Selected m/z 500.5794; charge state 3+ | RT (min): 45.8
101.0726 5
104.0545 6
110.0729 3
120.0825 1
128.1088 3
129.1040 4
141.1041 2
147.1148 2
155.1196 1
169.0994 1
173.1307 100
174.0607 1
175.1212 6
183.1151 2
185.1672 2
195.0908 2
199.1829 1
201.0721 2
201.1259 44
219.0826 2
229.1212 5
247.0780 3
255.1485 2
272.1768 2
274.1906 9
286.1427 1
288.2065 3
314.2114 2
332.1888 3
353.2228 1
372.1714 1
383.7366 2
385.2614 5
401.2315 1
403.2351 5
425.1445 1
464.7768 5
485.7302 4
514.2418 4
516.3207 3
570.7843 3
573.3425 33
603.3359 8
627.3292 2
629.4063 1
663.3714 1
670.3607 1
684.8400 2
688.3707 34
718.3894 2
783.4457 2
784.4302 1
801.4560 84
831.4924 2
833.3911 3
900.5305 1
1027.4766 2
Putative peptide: MDILGHDDPTMVR (highly likely, 90%)
Elemental formula: C62H102N18O21S2
Calculated mass: 1498.6908 Da
Precursor error: +17.0 ppm
Cleavages seen: 9 of 12
Observed mass: 1498.716 Da
Peak annotations: 104.05 [immonium M]; 110.07 [immonium H]; 175.12 [y1+]; 219.08 [a2+]; 247.08 [b2+]; 274.19 [y2+]; 485.73 [y8++]; 514.24 [y9++]; 570.78 [y10++]; 603.34 [y5+]; 627.33 [y11++]; 684.84 [y12++]; 833.39 [y7+]; 1027.48 [y9+]
Apparently also in the isolation window: TVLDGIEVR/2 at m/z 501.29, with 201.13 [b2+]; 314.21 [b3+]; 403.24 [y3+]; 516.32 [y4+]; 573.34 [y5+]; 688.37 [y6+]; 801.46 [y7+]; 900.53 [y8+]

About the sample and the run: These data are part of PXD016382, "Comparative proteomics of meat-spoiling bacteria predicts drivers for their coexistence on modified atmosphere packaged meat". Conditions of this sample: material: bacterial cells; medium: meat simulation medium; time: exponential growth phase. Protein digestion was performed with trypsin. Run on Q Exactive HF-X, fragmented with HCD.